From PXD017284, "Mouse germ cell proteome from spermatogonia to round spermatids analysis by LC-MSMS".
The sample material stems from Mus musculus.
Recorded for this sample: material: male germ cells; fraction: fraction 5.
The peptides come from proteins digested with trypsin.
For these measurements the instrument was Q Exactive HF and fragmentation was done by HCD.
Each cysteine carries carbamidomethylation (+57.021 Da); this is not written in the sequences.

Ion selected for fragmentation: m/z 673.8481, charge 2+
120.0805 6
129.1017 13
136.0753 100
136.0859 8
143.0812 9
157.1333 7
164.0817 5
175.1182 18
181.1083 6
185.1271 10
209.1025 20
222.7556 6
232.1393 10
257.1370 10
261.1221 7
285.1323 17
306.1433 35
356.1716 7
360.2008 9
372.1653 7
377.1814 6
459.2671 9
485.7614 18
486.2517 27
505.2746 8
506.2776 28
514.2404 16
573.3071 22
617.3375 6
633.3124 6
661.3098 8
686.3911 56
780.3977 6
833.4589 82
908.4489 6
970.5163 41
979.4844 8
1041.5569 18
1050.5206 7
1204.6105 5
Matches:
1. AAYAHFLNVQGR: 99%
Mods: none; Elemental formula: C61H91N19O16; Theoretical neutral mass: 1345.6891 Da; Precursor mass error: -5.5 ppm; Bond coverage: 10 of 11; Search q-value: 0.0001; Protein match: Iron-sulfur cluster assembly factor IBA57, mitochondrial (Iba57, Q8CAK1)
Peak labels:
120.08: F immonium
136.08: Y immonium
143.08: b_2
175.12: y_1
181.11: int AH-CO
209.10: int AH
232.14: y_2
257.14: int HF-CO
285.13: int HF
306.14: b_3
356.17: int AHF
360.20: y_3
372.17: int YAH
377.18: b_4
459.27: y_4
485.76: y_8++
514.24: b_5
573.31: y_5
633.31: a_6
661.31: b_6
686.39: y_6
833.46: y_7
970.52: y_8
1041.56: y_9
1204.61: y_10